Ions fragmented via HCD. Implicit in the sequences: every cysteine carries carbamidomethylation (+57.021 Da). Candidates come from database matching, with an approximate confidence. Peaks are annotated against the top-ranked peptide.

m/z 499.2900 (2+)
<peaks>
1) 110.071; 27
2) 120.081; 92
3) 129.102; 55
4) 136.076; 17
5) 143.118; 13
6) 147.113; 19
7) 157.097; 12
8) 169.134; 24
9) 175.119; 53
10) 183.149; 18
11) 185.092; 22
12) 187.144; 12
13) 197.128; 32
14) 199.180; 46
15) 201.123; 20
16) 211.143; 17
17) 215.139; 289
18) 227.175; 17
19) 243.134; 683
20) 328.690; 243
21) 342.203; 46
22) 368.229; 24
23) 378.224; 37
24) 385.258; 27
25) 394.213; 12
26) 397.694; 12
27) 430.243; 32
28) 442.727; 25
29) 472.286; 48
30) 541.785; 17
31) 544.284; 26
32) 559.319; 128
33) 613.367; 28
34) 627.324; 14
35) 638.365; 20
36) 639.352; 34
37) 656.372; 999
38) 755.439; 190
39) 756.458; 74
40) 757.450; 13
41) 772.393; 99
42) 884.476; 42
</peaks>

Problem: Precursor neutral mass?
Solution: 996.565 Da; that is (m/z − 1.00728) times 2.

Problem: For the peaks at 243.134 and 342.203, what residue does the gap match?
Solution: The spacing of 99.069 matches valine (V), whose residue mass is 99.068.

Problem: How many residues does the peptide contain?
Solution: Its length is 9 residues.

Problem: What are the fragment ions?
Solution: 175.119 [y1 +R], 385.258 [y3 +PL], 472.286 [y4 +S], 559.319 [y5 +S], 656.372 [y6 +P], 328.690 [y6 2+], 755.439 [y7 +V], 378.224 [y7 2+], 884.476 [y8 +E], 243.134 [b2 +LE], 342.203 [b3 +V], 368.229 [y3-NH3], 638.365 [y6-H2O], 215.139 [a2], 157.097 [int. PS-CO], 169.134 [int. VP-CO], 183.149 [int. PL-CO], 185.092 [int. PS], 197.128 [int. VP], 211.143 [int. PL]

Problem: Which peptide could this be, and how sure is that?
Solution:
1. LEVPSSPLR (0.99)

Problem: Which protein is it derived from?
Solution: Zinc finger C3HC-type protein 1 (ZC3HC1, Q86WB0), residues 390 to 398.